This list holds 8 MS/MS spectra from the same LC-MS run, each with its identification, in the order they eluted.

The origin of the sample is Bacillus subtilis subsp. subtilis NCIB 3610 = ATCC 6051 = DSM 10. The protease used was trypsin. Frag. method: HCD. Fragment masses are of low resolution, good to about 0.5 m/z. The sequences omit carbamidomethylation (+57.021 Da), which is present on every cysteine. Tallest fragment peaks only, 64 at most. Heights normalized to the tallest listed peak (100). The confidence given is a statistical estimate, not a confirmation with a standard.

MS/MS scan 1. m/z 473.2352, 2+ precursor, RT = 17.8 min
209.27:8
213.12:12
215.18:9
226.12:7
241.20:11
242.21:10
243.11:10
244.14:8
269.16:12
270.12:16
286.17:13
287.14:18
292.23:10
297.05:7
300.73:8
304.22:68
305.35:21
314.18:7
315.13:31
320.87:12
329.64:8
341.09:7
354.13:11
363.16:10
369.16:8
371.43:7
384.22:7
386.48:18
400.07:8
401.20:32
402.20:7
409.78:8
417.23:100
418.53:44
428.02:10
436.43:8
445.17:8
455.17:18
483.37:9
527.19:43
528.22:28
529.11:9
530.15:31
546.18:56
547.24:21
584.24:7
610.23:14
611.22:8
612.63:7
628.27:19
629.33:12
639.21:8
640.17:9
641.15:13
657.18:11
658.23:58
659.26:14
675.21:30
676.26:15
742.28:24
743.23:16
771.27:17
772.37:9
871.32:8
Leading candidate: SSIQEPER, 99%
Peak identities: b3-H2O+ = 270.12 | y2+ = 304.22 | y5++ = 329.64 | y3-NH3+ = 384.22 | y3+ = 401.20 | y3+ isotope = 402.20 | b5-H2O+ = 527.19 | y4+ = 530.15 | y5+ = 658.23 | y5+ isotope = 659.26 | b7+ or y6+ = 771.27

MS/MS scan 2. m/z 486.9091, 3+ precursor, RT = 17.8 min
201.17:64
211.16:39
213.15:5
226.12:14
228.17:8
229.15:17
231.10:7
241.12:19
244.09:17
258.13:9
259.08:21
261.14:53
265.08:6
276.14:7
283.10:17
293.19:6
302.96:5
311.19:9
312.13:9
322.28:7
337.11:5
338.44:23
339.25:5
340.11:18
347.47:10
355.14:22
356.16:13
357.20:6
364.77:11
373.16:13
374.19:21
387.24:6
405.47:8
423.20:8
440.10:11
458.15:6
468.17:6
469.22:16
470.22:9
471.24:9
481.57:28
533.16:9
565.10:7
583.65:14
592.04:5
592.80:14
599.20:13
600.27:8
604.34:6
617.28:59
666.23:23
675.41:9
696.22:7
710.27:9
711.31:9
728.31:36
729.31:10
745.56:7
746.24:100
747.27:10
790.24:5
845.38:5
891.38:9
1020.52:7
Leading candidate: KFYETDAAKEEK, 99%
Peak identities: y6+++ = 226.12 | b2-H2O+ or y2-H2O+ = 258.13 | b2-NH3+ or y2-NH3+ = 259.08 | y5++ = 302.96 | y6++ = 338.44 | y4+ = 533.16 | y5+ = 604.34 | y11++ = 666.23 | y6+ = 675.41 | y7+ = 790.24 | y8+ = 891.38 | y9+ = 1020.52

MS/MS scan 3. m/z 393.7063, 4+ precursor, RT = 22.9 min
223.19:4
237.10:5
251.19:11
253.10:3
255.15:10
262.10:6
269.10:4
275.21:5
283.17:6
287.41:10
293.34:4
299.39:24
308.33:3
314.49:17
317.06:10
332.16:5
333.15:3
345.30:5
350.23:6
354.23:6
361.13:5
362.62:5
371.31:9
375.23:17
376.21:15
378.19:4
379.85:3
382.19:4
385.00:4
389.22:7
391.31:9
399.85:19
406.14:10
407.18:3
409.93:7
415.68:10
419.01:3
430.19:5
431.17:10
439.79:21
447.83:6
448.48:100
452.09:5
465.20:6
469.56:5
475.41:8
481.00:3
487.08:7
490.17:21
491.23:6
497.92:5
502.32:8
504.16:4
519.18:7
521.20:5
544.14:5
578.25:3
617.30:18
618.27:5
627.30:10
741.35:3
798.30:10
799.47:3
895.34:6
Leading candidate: NNVHLVPGNHDISR, 99%
Peak identities: y2+ = 262.10 | y8+++ = 299.39 | y6++ = 371.31 | y3+ = 375.23 | y7++ = 399.85 | y11+++ = 415.68 | y8++ = 448.48 | b4+ = 465.20 | y4+ = 490.17 | y4+ isotope = 491.23 | b5+ = 578.25 | y5+ = 627.30 | y6+ = 741.35 | y7+ = 798.30 | y7+ isotope = 799.47 | y8+ = 895.34

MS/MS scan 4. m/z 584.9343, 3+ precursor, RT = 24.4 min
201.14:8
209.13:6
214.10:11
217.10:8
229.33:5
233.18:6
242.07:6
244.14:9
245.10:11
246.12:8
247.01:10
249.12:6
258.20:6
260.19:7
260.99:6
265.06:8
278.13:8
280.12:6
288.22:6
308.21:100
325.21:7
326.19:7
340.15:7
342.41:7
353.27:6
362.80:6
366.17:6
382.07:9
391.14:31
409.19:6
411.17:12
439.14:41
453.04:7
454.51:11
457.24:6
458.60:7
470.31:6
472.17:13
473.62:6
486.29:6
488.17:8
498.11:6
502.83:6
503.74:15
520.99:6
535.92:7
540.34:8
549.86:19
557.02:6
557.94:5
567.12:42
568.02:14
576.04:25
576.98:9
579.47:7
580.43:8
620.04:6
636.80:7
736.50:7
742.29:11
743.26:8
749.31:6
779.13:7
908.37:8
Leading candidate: DEHVLNEHLETCEK, 90%
Peak identities: a2+ = 217.10 | b2+ = 245.10 | b3+ = 382.07 | b8++ = 488.17 | y12+++ = 503.74 | y9++ = 580.43 | y10++ = 636.80

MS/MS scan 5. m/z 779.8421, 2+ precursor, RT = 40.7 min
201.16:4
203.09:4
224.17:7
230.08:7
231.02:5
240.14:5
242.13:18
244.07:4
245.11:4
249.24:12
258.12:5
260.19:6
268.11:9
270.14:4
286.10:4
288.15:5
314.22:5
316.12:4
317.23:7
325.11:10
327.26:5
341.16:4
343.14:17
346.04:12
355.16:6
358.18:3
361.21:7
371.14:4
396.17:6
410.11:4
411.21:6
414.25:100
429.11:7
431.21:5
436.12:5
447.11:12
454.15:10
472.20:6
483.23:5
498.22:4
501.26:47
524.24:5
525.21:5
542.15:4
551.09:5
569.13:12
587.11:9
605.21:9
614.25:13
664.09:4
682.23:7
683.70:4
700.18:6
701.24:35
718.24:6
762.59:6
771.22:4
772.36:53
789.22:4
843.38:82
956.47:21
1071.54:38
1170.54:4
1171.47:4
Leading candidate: SAAEWEDDMYLTK, 90%
Peak identities: b4-H2O+ = 341.16 | y3-H2O+ = 343.14 | y3+ = 361.21 | y4+ = 524.24 | y11++ = 701.24 | b7+ = 789.22

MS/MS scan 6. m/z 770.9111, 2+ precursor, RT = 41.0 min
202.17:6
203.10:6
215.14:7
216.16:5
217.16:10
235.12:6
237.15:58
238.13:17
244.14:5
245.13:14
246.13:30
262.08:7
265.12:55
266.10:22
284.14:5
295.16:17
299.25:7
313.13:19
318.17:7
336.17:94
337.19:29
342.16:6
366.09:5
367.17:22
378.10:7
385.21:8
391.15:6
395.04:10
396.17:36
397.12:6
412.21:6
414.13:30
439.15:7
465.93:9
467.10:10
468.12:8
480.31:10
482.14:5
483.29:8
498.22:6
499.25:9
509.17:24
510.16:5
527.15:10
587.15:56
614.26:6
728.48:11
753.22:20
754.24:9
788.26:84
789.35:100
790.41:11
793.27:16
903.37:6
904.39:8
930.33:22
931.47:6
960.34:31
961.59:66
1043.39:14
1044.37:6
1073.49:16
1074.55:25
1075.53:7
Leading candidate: LGLTIIHAETMDAR, 90%
Peak identities: y2+ = 246.13 | b3+ = 284.14 | b4-H2O+ = 367.17 | b4+ = 385.21 | y8++ or b9-H2O++ = 465.93 | b5-H2O+ = 480.31 | b5+ = 498.22 | y7+ = 793.27 | y8+ = 930.33 | y8+ isotope = 931.47 | y9+ = 1043.39 | y9+ isotope = 1044.37

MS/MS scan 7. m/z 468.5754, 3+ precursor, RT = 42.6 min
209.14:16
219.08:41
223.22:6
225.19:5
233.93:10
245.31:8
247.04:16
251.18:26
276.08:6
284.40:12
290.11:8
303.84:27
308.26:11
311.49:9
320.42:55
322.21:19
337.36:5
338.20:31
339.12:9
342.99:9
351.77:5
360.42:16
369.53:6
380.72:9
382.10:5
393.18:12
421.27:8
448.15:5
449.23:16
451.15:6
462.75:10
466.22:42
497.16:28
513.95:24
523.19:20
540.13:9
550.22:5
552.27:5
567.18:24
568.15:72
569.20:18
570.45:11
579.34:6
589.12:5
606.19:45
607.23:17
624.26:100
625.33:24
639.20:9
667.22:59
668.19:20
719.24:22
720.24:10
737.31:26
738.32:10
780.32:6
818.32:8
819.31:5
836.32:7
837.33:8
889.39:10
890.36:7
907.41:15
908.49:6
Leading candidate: DMIHAVLGTQYR, 99%
Peak identities: a2+ = 219.08 | b2+ = 247.04 | y2+ = 338.20 | y3-H2O+ = 448.15 | precursor-H2O+++ = 462.75 | y3+ = 466.22 | b4+ = 497.16 | y9++ = 523.19 | y4+ = 567.18 | b5+ = 568.15 | b5+ isotope = 569.20 | y10-H2O++ = 570.45 | y10++ = 579.34 | b11-H2O++ or y5-H2O+ = 606.19 | y5+ = 624.26 | y5+ isotope = 625.33 | b6+ = 667.22 | b6+ isotope = 668.19 | y6+ = 737.31 | y6+ isotope = 738.32 | b7+ = 780.32 | y7+ = 836.32 | b8+ = 837.33 | y8+ = 907.41 | y8+ isotope = 908.49

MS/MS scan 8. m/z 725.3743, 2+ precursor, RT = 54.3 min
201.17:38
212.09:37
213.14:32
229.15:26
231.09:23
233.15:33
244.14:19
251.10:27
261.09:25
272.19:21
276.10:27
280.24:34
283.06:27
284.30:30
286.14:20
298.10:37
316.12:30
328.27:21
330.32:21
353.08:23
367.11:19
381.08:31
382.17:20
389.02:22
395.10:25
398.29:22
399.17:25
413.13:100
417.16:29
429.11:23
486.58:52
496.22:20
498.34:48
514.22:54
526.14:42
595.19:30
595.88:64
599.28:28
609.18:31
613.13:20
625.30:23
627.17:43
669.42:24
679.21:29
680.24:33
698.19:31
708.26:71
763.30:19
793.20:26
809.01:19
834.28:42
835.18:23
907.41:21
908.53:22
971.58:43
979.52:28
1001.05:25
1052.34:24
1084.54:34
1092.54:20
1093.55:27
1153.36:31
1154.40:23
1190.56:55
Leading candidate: IFPNADIFDIER, 90%
Peak identities: a2+ = 233.15 | b2+ = 261.09 | y2-H2O+ = 286.14 | a3+ = 330.32 | y3-H2O+ = 399.17 | y3+ = 417.16 | y10++ = 595.19 | y5+ = 679.21 | y7+ = 907.41 | y9+ = 1092.54